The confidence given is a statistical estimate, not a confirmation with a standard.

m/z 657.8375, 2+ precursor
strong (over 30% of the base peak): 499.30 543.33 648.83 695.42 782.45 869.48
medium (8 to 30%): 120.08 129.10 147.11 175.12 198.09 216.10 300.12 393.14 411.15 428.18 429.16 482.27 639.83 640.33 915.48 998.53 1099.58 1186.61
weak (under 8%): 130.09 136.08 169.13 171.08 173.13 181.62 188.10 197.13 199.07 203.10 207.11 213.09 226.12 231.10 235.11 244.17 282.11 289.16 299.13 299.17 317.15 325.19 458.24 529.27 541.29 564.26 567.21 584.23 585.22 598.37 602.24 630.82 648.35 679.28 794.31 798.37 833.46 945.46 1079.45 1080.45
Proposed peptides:
#1 QSTESSPVPLNR 0.99
Molecular formula: C54H91N17O21
Mass error: +2.2 ppm
Precursor neutral mass: 1313.660 Da
Order taken from the database: P9-L10
Peak labels:
mz,ion
169.13,int(PV-CO)
175.12,y1
188.10,a2
197.13,int(PV)
198.09,b2-H2O
199.07,b2-NH3
203.10,int(TE-CO)
213.09,int(TE-H2O)
216.10,b2
231.10,int(TE)
289.16,y2
299.13,b3-H2O
300.12,b3-NH3
317.15,b3
325.19,int(PLN)
428.18,b4-H2O
429.16,b4-NH3
482.27,y4-NH3
499.30,y4
541.29,y10-H2O++
598.37,y5
602.24,b6-H2O
648.83,parent-H2O++
695.42,y6
782.45,y7
798.37,b8-H2O
869.48,y8
998.53,y9
1099.58,y10
1186.61,y11
Probable co-eluting peptide: FSGDLDDQTC(cam)R, charge 2, m/z 657.28; its peaks: b2 235.11, y4 564.26, y5 679.28, y6 794.31, y9 1079.45

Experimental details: The sample originates from Cricetulus griseus. The sample: strain: CHO-K1GS (non-antibody producing); material: cell pellet; medium: CD FortiCHO with 4 mM L-glutamine; treatment: cycloheximide before harvest; dose: 100 µg/ml for 5 min; time: 96 h (exponential phase). Peptides were produced with trypsin as the protease. Instrument: Orbitrap Eclipse; fragmentation: HCD.